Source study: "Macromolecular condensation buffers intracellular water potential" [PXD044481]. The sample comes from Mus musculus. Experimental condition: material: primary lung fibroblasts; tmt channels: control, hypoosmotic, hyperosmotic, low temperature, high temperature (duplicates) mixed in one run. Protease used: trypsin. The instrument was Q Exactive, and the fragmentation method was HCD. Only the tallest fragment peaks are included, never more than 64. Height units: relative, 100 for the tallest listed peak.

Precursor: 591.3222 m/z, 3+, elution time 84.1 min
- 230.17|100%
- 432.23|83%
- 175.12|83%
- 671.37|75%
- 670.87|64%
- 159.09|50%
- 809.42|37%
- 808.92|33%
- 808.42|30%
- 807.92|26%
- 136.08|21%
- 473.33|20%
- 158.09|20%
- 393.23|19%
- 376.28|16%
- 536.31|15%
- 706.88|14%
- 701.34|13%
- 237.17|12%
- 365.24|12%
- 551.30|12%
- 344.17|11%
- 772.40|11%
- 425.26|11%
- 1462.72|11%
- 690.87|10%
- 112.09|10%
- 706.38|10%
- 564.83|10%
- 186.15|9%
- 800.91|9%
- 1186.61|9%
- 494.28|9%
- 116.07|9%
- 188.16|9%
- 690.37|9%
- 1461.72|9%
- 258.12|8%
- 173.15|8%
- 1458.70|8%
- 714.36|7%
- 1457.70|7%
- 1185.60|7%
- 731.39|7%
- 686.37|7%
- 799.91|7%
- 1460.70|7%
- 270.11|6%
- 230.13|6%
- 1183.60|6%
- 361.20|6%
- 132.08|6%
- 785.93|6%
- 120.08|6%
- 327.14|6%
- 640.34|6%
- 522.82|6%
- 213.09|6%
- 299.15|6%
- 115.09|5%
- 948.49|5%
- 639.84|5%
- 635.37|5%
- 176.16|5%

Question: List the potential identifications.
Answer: (+229.16)-YTGYK(+229.16)GPDAWR, almost certain

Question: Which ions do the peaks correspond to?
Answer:
230.17 → whole tag
432.23 → y3
175.12 → y1
671.37 → b8^2 M+1
670.87 → b8^2
159.09 → W immonium
136.08 → Y immonium
158.09 → y1-NH3
393.23 → b1
536.31 → b5^2
706.88 → b9^2 M+1
701.34 → y6
365.24 → a1
551.30 → b3
344.17 → y2-NH3
690.87 → y10^2 M+1
112.09 → R-NH3 immonium
706.38 → b9^2
564.83 → b6^2
494.28 → b2
690.37 → y10^2
258.12 → internal AW
714.36 → b4
686.37 → a4
270.11 → internal GPD
230.13 → internal AW-CO
361.20 → y2
640.34 → y9^2 M+1
213.09 → internal PD
639.84 → y9^2
635.37 → internal GYK(+229.16)G

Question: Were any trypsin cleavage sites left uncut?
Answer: 1 found, after K5.

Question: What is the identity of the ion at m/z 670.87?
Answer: The identity of the m/z 670.87 peak is b8^2: the first 8 residues (YTGYKGPD), charge 2+.

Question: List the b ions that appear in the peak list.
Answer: b1, b2, b3, b4, b5, b6, b8 and b9.

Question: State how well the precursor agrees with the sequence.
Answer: The error is -0.6 ppm, given a calculated m/z of 591.3226.